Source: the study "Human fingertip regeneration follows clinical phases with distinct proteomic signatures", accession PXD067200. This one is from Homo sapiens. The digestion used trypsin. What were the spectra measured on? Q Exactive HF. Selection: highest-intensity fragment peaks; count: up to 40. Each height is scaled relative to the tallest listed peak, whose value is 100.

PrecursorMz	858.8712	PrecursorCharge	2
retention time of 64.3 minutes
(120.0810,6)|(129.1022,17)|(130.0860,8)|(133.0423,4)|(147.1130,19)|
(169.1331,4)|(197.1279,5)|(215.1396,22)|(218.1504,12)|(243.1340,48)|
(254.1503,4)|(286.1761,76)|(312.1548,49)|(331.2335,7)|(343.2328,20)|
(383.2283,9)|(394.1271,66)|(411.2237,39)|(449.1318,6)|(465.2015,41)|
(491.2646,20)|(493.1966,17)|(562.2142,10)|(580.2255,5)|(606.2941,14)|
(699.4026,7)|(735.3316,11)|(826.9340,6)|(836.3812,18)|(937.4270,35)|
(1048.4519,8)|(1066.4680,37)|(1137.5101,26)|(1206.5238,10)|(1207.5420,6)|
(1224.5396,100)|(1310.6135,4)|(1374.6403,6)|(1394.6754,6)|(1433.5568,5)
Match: IEC[Trioxidation]VSAETTEDC[Carbamidomethyl]IAK (prob. 90%)
Mods: trioxidation on C3 and carbamidomethylation on C12
Molecular formula: C67H113N17O31S2
Calculated mass: 1715.7230 Da
Precursor error: +2.8 ppm
Explained intensity: 68%
Bonds covered: 13 of 14
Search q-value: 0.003
From protein: Serotransferrin (TF, P02787)
Location: 385-399
Neutral mass: 1715.728 Da
Matched peaks: 147.11 [y1+] | 218.15 [y2+] | 331.23 [y3+] | 491.26 [y4+] | 606.29 [y5+] | 735.33 [y6+] | 836.38 [y7+] | 937.43 [y8+] | 1066.47 [y9+] | 1137.51 [y10+] | 1224.54 [y11+] | 243.13 [b2+] | 394.13 [b3+] | 493.20 [b4+] | 580.23 [b5+] | 129.10 [y1-H2O+] | 130.09 [y1-NH3+] | 1048.45 [y9-H2O+] | 1206.52 [y11-H2O+] | 562.21 [b5-H2O+] | 215.14 [a2+] | 465.20 [a4+] | 133.04 [immonium C(cam)]